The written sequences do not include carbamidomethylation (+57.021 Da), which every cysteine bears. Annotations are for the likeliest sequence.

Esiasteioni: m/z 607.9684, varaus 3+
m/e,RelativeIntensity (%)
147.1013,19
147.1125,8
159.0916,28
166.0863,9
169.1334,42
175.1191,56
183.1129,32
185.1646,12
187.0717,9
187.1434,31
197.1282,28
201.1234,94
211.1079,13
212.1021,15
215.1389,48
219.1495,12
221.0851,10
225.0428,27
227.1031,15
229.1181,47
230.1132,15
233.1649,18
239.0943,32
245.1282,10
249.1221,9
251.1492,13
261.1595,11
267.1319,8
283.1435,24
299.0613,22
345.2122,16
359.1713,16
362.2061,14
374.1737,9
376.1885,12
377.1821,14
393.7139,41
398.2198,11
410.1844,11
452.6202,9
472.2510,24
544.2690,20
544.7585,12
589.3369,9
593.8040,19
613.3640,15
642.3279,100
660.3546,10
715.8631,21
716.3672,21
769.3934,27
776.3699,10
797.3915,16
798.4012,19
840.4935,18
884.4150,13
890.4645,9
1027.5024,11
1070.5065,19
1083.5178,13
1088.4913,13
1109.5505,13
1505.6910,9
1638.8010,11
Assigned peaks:
y1 +R: 175.1191
y4 +PAE: 472.2510
y7^2 +ASR: 393.7139
y9^2 +WD: 544.2690
y10^2 +V: 593.8040
y11^2 +P: 642.3279
y12^2 +F: 715.8631
y13^2 +Y: 797.3915
b2 +EV: 229.1181
y7-NH3: 769.3934
y8-NH3: 884.4150
y9-NH3: 1070.5065
b2-H2O: 211.1079
b3-H2O: 374.1737
a2: 201.1234
PV-CO internal: 169.1334
DA internal: 187.0717
PV internal: 197.1282
FP internal: 245.1282
immonium W: 159.0916
y12^2+i: 716.3672
Top hit: EVYFPVWDASRPAER [0.99]
PTMs: none | Molecular formula: C84H120N22O24 | Mass error: -0.7 ppm | Matched intensity: 50% | Bonds covered: 8 of 14 | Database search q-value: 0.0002 | Source protein: Uncharacterized protein (MMYC01_208670, A0A175VUV0) | Protein positions: 232-246 | Protein's organism: Madurella mycetomatis | Precursor neutral mass: 1820.883 Da | Residues whose order the peaks leave open: E1-V2, W7-D8, A9-R11, P12-E14

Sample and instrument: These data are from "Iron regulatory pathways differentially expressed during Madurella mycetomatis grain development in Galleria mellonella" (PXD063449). Organism of origin: Madurella mycetomatis. The proteins underwent trypsin digestion. Fragmentation by HCD; spectra measured on Q Exactive.